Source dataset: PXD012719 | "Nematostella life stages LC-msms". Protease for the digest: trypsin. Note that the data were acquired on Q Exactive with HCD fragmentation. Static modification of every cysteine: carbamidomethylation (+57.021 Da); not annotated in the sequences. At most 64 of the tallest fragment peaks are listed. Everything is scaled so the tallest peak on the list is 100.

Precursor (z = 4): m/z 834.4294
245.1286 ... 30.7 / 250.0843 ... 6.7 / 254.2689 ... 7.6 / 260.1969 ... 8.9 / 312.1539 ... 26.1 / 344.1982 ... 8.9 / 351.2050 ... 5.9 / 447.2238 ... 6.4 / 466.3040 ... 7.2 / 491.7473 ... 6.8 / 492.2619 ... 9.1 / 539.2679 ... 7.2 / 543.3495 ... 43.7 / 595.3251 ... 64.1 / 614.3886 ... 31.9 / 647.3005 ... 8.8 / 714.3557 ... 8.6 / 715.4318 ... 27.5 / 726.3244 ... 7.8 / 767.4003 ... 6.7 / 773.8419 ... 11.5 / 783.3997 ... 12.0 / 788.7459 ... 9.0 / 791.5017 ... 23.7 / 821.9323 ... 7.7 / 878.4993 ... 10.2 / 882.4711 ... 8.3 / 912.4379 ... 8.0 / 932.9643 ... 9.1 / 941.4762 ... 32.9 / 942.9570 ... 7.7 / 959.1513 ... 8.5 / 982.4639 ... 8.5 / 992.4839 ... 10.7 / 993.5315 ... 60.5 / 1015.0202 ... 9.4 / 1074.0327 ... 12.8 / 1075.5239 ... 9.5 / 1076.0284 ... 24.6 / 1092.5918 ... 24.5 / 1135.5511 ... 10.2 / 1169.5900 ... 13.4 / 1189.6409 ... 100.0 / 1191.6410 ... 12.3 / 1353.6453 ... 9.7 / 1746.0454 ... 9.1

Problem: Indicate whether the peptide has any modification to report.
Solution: None.

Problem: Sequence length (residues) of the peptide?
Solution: 29 amino acid residues.

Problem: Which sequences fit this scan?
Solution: FPVPDNLVTWKEPFPNYTPVDYTAPSVLK
How sure: 99%
Could also be: nothing close

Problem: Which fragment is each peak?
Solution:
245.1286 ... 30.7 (b2) / 250.0843 ... 6.7 (?) / 254.2689 ... 7.6 (?) / 260.1969 ... 8.9 (y2) / 312.1539 ... 26.1 (internal-VPD) / 344.1982 ... 8.9 (b3) / 351.2050 ... 5.9 (?) / 447.2238 ... 6.4 (?) / 466.3040 ... 7.2 (?) / 491.7473 ... 6.8 (?) / 492.2619 ... 9.1 (?) / 539.2679 ... 7.2 (?) / 543.3495 ... 43.7 (y5) / 595.3251 ... 64.1 (y11²⁺) / 614.3886 ... 31.9 (y6) / 647.3005 ... 8.8 (internal-PVDYTA) / 714.3557 ... 8.6 (?) / 715.4318 ... 27.5 (y7) / 726.3244 ... 7.8 (?) / 767.4003 ... 6.7 (?) / 773.8419 ... 11.5 (?) / 783.3997 ... 12.0 (b7) / 788.7459 ... 9.0 (?) / 791.5017 ... 23.7 (?) / 821.9323 ... 7.7 (?) / 878.4993 ... 10.2 (y8) / 882.4711 ... 8.3 (b8) / 912.4379 ... 8.0 (?) / 932.9643 ... 9.1 (b16-NH3²⁺) / 941.4762 ... 32.9 (b16²⁺) / 942.9570 ... 7.7 (?) / 959.1513 ... 8.5 (?) / 982.4639 ... 8.5 (?) / 992.4839 ... 10.7 (?) / 993.5315 ... 60.5 (y9) / 1015.0202 ... 9.4 (?) / 1074.0327 ... 12.8 (?) / 1075.5239 ... 9.5 (?) / 1076.0284 ... 24.6 (?) / 1092.5918 ... 24.5 (y10) / 1135.5511 ... 10.2 (?) / 1169.5900 ... 13.4 (b10) / 1189.6409 ... 100.0 (y11) / 1191.6410 ... 12.3 (?) / 1353.6453 ... 9.7 (?) / 1746.0454 ... 9.1 (?)

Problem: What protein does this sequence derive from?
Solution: Nudix hydrolase domain-containing protein (NEMVEDRAFT_v1g136849, A7SXK7), residues 19 to 47.

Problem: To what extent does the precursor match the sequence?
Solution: That is an error of -2.3 ppm, since the calculated m/z is 834.4313.

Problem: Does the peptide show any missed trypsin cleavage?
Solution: Missed sites: 1, after K11.

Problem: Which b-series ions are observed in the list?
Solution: b2, b3, b7, b8, b10 and b16.